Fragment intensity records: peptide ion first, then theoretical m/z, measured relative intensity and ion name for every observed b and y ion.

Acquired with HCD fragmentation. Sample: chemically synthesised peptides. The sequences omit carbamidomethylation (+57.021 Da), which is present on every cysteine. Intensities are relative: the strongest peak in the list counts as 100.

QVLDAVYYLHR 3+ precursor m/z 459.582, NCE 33
156.5926 2 y2^2
175.1190 29 y1
213.1346 3 y3^2
228.1343 6 b2
294.6663 6 y4^2
312.1779 26 y2
341.2183 1 b3
376.1979 19 y5^2
425.2619 48 y3
425.7321 7 y6^2
456.2453 2 b4
461.2507 5 y7^2
518.7642 7 y8^2
527.2824 5 b5
575.3062 2 y9^2
588.3253 83 y4
626.3508 1 b6
751.3886 100 y5
789.4141 1 b7
850.4570 14 y6
921.4941 8 y7
1036.5210 9 y8

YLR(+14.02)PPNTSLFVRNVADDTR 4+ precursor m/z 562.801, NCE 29
175.1190 3 y1
272.6657 1 b4^2
276.1666 100 y2
277.1547 8 b2
378.2136 6 b6^2
391.1936 10 y3
428.7374 8 b7^2
447.2714 4 b3
472.2534 4 b8^2
473.7387 2 y8^2
506.2205 8 y4
523.2729 10 y9^2
528.7955 1 b9^2
577.2576 10 y5
596.8071 45 y10^2
601.3112 4 y16^3
653.3491 36 y11^2
658.0168 95 y17^3
658.3462 88 b17^3
695.7115 65 y18^3
696.8651 29 y12^2
747.3890 13 y13^2
755.4199 13 b6
786.9359 6 b13^2
790.3690 2 y7
804.4105 4 y14^2
836.4701 3 b14^2
856.4676 4 b7
943.4996 4 b8
1045.5385 2 y9

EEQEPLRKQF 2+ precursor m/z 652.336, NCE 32
259.0925 11 b2
294.1448 6 y2
387.1510 9 b3
394.7425 13 y6^2
516.1936 5 b4
523.2931 9 y8^2
569.7962 18 b9^2
578.3409 8 y4
587.8144 7 y9^2
691.4250 8 y5
788.4777 100 y6
882.4316 5 b7
917.5203 29 y7
1010.5266 15 b8
1045.5789 19 y8

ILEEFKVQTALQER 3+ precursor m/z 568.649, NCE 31
175.1190 12 y1
227.1754 34 b2
304.1616 5 y2
356.2180 4 b3
432.2201 11 y3
536.8091 18 y9^2
545.3042 17 y4
610.3433 33 y10^2
616.3413 18 y5
632.3290 2 b5
674.8646 22 y11^2
717.3890 29 y6
739.3859 100 y12^2
760.4240 4 b6
795.9279 48 y13^2
845.4476 48 y7
859.4924 1 b7
944.5160 44 y8
1072.6110 9 y9
1219.6793 3 y10

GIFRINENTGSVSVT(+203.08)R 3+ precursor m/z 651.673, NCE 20
171.1128 2 b2
382.7111 4 y5^2
415.7296 2 b7^2
472.7511 11 b8^2
479.2460 13 y2
523.2749 52 b9^2
551.7856 16 b10^2
578.3144 73 y3
595.3016 25 b11^2
644.8359 14 b12^2
665.3464 100 y4
688.3519 11 b13^2
701.4093 5 b6
764.4149 30 y5
830.4519 10 b7
851.4469 28 y6
891.9527 15 y14^2
908.4683 48 y7
944.4948 14 b8
1009.5161 8 y8
1045.5425 11 b9
1102.5640 4 b10
1189.5961 13 b11

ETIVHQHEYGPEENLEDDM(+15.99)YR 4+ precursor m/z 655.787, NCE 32
175.1190 10 y1
231.0975 7 b2
300.6259 2 y4^2
338.1823 17 y2
344.1816 10 b3
354.6874 2 b6^2
358.1394 5 y5^2
443.2500 3 b4
485.2177 14 y3
487.7382 5 b8^2
569.2698 4 b9^2
580.3090 7 b5
597.7805 23 b10^2
600.2446 28 y4
646.3069 11 b11^2
708.3675 6 b6
710.8282 57 b12^2
715.2715 100 y5
775.3495 47 b13^2
832.3710 75 b14^2
844.3141 84 y6
888.9130 7 b15^2
957.3982 12 y7
974.4690 12 b8
1137.5323 20 b9
1194.5538 17 b10
1195.5214 9 y19^2

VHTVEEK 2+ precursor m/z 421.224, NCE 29
147.1128 100 y1
276.1554 19 y2
338.1823 64 b3
348.1716 32 b6^2
504.2664 90 y4
566.2933 34 b5
695.3359 30 b6

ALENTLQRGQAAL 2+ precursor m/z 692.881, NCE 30
132.1019 21 y1
185.1284 100 b2
203.1390 39 y2
274.1761 14 y3
314.1711 29 b3
402.2347 3 y4
428.2140 12 b4
459.2562 2 y5
492.2671 9 b9^2
529.2617 23 b5
536.2989 3 y10^2
556.2964 46 b10^2
591.8149 45 b11^2
600.8202 3 y11^2
615.3573 41 y6
627.3335 3 b12^2
642.3457 9 b6
743.4158 64 y7
770.4043 6 b7
856.4999 57 y8
926.5054 20 b8
957.5476 40 y9
983.5269 10 b9
1071.5906 64 y10
1111.5854 38 b10
1182.6226 29 b11
1200.6332 46 y11
1253.6597 4 b12

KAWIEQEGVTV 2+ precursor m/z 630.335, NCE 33
118.0863 15 y1
200.1394 4 b2
219.1339 100 y2
378.7056 1 b6^2
386.2187 7 b3
443.2269 2 b7^2
471.7376 2 b8^2
499.3027 10 b4
571.7957 5 b10^2
628.3453 5 b5
756.4039 4 b6
885.4465 3 b7
942.4680 14 b8
1041.5364 12 b9

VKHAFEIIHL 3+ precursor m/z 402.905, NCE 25
132.1019 27 y1
183.1184 4 b3^2
218.6370 7 b4^2
228.1707 8 b2
248.1681 8 y4^2
269.1608 81 y2
292.1712 31 b5^2
356.6925 29 b6^2
365.2296 10 b3
382.2449 47 y3
386.2236 14 y6^2
413.2345 30 b7^2
421.7422 1 y7^2
436.2667 17 b4
469.7766 21 b8^2
490.2716 66 y8^2
495.3289 50 y4
538.3060 40 b9^2
554.3191 100 y9^2
583.3351 5 b5
624.3715 51 y5
712.3777 15 b6
771.4399 13 y6
825.4617 17 b7
842.4771 11 y7
938.5458 12 b8
979.5359 3 y8

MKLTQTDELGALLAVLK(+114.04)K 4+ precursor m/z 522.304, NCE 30
147.1128 6 y1
251.6710 2 y3^2
260.1427 8 b2
301.2052 7 y4^2
301.6702 2 b5^2
336.7238 4 y5^2
352.1940 2 b6^2
373.2268 4 b3
389.2507 33 y2
393.2658 7 y6^2
409.7075 6 b7^2
449.8078 4 y7^2
474.2745 3 b4
485.3264 3 y8^2
502.3347 65 y3
513.8372 6 y9^2
530.7708 2 b9^2
559.2816 11 b10^2
570.3792 5 y10^2
594.8001 15 b11^2
601.4032 63 y4
651.3421 10 b12^2
672.4403 100 y5
692.4139 2 y12^2
703.3807 2 b6
707.8842 2 b13^2
742.9377 3 y13^2
743.4027 4 b14^2
785.5244 35 y6
818.4077 8 b7
898.6084 6 y7
947.4503 19 b8
969.6455 3 y8
1026.6670 6 y9
1117.5558 4 b10
1188.5929 19 b11
1301.6770 4 b12

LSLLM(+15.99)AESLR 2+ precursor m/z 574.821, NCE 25
175.1190 6 y1
201.1234 21 b2
288.2030 3 y2
314.2074 24 b3
361.6787 6 y6^2
375.2350 13 y3
418.2207 25 y7^2
427.2915 9 b4
474.7628 52 y8^2
504.2776 14 y4
518.2788 18 y9^2
574.3269 6 b5
575.3148 100 y5
645.3640 2 b6
722.3502 54 y6
774.4066 2 b7
835.4342 33 y7
948.5182 13 y8
1035.5503 9 y9

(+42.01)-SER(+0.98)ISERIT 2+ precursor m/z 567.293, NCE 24
120.0655 14 y1
130.0499 7 b1
233.1496 10 y2
259.0925 7 b2
373.1718 7 b6^2
389.2507 10 y3
416.1776 29 b3
438.2509 8 y7^2
451.2223 44 b7^2
502.7722 3 y8^2
518.2933 17 y4
529.2617 20 b4
605.3253 100 y5
616.2937 3 b5
718.4094 58 y6
875.4945 3 y7
901.4374 22 b7
1014.5214 10 b8

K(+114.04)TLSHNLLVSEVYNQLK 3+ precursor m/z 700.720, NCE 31
147.1128 10 y1
260.1969 5 y2
333.1845 1 y5^2
341.1876 9 b5^2
344.1928 4 b2
382.7187 4 y6^2
388.2554 7 y3
398.2090 76 b6^2
454.7511 100 b7^2
457.2769 3 b3
502.2984 26 y4
511.2931 56 b8^2
560.8273 20 b9^2
604.3433 6 b10^2
665.3617 46 y5
681.3679 11 b5
764.4301 55 y6
778.9252 2 y13^2
795.4108 13 b6
878.9832 3 y15^2
893.4727 23 y7
908.4948 26 b7
920.9813 5 b15^2
929.5071 29 y16^2
980.5048 83 y8
1021.5789 22 b8
1079.5731 44 y9
1120.6473 9 b9
1192.6572 11 y10
1336.7219 8 b11